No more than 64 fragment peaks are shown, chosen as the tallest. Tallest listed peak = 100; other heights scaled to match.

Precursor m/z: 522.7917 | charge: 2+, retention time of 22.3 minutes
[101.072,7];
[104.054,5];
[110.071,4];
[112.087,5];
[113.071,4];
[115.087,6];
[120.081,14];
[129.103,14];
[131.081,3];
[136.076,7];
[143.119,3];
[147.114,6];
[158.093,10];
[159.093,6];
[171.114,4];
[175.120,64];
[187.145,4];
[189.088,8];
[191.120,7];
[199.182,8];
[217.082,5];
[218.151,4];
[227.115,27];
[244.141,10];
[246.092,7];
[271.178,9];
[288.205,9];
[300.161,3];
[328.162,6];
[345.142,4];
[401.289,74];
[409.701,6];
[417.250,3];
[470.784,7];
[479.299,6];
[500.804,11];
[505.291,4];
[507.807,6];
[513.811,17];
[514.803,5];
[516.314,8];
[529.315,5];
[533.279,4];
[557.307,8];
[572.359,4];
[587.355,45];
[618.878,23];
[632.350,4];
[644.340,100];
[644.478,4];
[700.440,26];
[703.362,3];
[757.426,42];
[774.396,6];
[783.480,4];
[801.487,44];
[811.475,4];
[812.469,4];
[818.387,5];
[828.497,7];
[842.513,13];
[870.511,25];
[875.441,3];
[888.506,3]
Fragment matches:
y1 +R	175.120
y2 +L	288.205
y3 +E	417.250
y5 +GL	587.355
y6 +L	700.440
y7 +Q	828.497
b2 +SE	217.082
b3 +Q	345.142
y1-NH3	158.093
y2-NH3	271.178
y7-NH3	811.475
a2	189.088
imm(Q)	101.072
imm(R-NH3)	112.087
Peptide call: SEQLGLELR, near certain, 99%
PTMs: none
Chemical formula: C44H77N13O16
Calculated monoisotopic mass: 1043.5611 Da
Precursor mass error: +7.4 ppm
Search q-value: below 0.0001
Source protein: Aminotransferase class-III (DEACI_1161, A0A8S0XVT4)
Residues: 349-357
Probable second peptide in the scan: SRTLADLIR (2+, m/z 522.81): b2 244.141, y3 401.289, y4 516.314, b5 529.315, b6 644.340, b7 757.426, y7 801.487, b8 870.511

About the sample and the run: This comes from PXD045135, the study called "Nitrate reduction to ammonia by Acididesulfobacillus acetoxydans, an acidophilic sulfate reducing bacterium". The sample was taken from Acididesulfobacillus acetoxydans. Conditions of this sample: strain: DSM 29876; material: cells; medium: anoxic basal medium with glycerol and yeast extract; time: mid-exponential phase; treatment: nitrate as electron acceptor (20 mM nitrate). The sample was digested using trypsin. Which instrument and fragmentation? Orbitrap Exploris 480 and HCD.